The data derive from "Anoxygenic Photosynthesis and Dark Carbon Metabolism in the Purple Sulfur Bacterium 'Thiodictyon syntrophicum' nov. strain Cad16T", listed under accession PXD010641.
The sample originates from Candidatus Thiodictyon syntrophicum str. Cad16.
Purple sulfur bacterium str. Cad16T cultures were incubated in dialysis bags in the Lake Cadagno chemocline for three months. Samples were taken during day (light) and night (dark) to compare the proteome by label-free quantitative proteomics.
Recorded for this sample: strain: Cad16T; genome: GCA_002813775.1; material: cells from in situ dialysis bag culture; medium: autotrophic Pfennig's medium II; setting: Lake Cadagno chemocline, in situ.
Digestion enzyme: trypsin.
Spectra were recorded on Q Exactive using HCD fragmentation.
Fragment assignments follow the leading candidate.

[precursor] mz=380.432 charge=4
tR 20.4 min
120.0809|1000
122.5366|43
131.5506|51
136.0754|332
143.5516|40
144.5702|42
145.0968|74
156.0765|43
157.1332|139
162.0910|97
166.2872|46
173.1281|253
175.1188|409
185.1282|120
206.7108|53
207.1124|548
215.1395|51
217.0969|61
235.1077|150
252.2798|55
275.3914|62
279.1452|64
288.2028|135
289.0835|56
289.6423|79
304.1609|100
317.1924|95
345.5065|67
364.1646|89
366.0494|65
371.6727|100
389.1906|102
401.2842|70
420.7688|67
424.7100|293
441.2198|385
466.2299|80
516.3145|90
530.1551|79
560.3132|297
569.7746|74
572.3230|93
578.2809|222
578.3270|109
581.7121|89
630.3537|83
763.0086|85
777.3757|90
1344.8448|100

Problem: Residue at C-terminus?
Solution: Residue: arginine (R).

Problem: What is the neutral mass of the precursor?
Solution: Applying (m/z − 1.00728) × 4 yields 1517.699 Da.

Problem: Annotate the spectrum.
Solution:
imm(F): 120.0809
y1: 175.1188
a2: 207.1124
b2-18: 217.0969
b2: 235.1077
y4^2+: 289.6423
y2: 304.1609
b3-18: 364.1646
y6^2+: 389.1906
y7^2+: 424.7100
y3: 441.2198
y8-18^2+: 466.2299
y4: 578.2809
y6: 777.3757

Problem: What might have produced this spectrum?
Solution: FSFSTTAAQHHER (prob. 99%)

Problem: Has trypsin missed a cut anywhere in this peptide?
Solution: There are none.

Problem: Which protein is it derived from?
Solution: UbiC transcription regulator-associated domain-containing protein (THSYN_06705, A0A2K8U503), residues 78 to 90.